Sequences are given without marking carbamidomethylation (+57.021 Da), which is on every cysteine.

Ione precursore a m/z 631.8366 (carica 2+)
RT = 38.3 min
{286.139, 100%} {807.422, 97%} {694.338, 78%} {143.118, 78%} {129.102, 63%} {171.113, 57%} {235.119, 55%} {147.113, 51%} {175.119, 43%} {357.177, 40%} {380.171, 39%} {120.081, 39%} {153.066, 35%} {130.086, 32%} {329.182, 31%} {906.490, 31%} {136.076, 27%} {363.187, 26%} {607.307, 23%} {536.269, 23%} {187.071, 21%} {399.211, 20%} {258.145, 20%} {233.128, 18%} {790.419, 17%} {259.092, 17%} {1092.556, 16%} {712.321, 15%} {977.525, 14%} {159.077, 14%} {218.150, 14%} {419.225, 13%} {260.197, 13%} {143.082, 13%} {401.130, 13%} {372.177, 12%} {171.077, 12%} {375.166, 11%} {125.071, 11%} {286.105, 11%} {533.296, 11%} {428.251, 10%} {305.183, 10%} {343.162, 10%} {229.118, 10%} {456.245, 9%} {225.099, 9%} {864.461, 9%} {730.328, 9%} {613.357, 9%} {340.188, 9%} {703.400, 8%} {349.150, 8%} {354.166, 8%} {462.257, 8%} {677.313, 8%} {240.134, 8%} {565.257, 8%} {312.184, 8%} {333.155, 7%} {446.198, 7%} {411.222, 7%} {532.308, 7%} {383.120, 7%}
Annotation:
- 143.118: a2+
- 159.077: int(SA)
- 171.113: b2+
- 175.119: y1+
- 187.071: int(DA)
- 225.099: int(HS)
- 229.118: int(LD)
- 258.145: a3+
- 286.139: b3+
- 329.182: a4+
- 357.177: b4+
- 399.211: y3+
- 428.251: a5+
- 456.245: b5+
- 536.269: y4+
- 607.307: y5+
- 677.313: y6-NH3+
- 694.338: y6+
- 807.422: y7+
- 864.461: b9+
- 906.490: y8+
- 977.525: y9+
- 1092.556: y10+
Best match: GLDAVLSAHSHR
Conf.: confident
Modifications: none
Formula: C53H87N19O17
Precursor error: +4.7 ppm
Share of listed intensity explained: 52%
Bonds covered: 9 of 11
Neutral mass: 1261.659 Da
Residues the ladder does not order: G1-L2, S10-H11

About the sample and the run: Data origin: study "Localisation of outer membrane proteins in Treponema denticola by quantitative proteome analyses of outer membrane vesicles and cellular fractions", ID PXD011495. Sample organism: Treponema denticola ATCC 35405. Recorded for this sample: strain: ATCC 35405. Digestion: trypsin. For these measurements the instrument was Q Exactive.